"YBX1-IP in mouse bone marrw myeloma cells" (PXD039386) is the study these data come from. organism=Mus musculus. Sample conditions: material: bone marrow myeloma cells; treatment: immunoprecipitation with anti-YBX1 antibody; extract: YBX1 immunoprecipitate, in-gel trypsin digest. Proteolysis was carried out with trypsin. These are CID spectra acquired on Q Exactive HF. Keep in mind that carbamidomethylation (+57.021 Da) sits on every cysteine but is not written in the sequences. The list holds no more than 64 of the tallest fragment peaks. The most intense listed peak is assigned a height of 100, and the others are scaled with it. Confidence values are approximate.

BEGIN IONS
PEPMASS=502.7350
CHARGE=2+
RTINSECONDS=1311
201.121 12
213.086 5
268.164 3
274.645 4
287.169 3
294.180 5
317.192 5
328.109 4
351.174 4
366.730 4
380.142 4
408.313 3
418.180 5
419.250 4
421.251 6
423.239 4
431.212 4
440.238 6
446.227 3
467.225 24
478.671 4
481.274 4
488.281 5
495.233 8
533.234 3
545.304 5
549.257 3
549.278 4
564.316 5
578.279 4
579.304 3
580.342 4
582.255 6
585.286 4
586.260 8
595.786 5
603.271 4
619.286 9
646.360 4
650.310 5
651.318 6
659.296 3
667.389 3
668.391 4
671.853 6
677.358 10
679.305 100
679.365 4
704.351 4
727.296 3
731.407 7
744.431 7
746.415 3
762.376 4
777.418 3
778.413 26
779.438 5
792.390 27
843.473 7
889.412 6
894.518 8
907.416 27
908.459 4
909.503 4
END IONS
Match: PDLPDYER (confidence 0.99)
PTMs: none; Chemical formula: C44H65N11O16; Monoisotopic mass: 1003.4611 Da; Precursor error: -5.6 ppm; Share of listed intensity explained: 40%; Peptide ends: one end was not made by the enzyme; Residues whose order the peaks leave open: Y6-R8
Assigned peaks:
679.305,y5
792.390,y6
907.416,y7
467.225,y3
582.255,y4
889.412,y7-H2O
213.086,b2